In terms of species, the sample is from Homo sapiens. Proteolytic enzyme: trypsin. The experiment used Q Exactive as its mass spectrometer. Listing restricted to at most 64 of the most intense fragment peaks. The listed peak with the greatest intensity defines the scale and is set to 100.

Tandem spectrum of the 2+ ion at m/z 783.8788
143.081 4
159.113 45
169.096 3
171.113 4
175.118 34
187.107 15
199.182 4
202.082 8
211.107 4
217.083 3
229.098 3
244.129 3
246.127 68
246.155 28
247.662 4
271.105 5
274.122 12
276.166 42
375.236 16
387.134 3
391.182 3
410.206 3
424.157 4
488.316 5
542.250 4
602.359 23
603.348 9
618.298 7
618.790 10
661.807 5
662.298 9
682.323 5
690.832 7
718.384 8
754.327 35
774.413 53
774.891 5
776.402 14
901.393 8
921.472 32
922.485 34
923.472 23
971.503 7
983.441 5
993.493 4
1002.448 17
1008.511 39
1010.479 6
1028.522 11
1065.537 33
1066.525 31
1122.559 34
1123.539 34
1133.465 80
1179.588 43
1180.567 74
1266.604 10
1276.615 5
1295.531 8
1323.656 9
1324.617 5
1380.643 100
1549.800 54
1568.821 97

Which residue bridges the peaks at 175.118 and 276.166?
The gap equals 101.048 and corresponds to threonine (T), which has a residue mass of 101.048.

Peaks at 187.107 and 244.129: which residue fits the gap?
Delta = 57.022; match: glycine (G) (residue mass 57.021).

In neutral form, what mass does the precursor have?
Take the m/z, subtract 1.00728, multiply what remains by 2, and you get 1565.743 Da.

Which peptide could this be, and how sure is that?
SVGGSGGGSFGDNLVTR (confidence 99%)

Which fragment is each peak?
1380.643 y15+, 774.413 y7+, 159.113 a2+, 1179.588 y12+, 276.166 y2+, 1008.511 y9+, 1122.559 y11+, 175.118 y1+, 1065.537 y10+, 921.472 y8+, 602.359 y5+, 375.236 y3+, 187.107 b2+, 1266.604 y13+, 202.082 internal GGS, 690.832 y15++, 682.323 y15-NH3++, 488.316 y4+, 244.129 b3+, 169.096 b2-H2O+

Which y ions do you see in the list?
y1, y2, y3, y4, y5, y7, y8, y9, y10, y11, y12, y13 and y15.

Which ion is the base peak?
The ion observed at m/z 1380.643 is y15+. It represents the last 15 residues (GGSGGGSFGDNLVTR), charge 1+.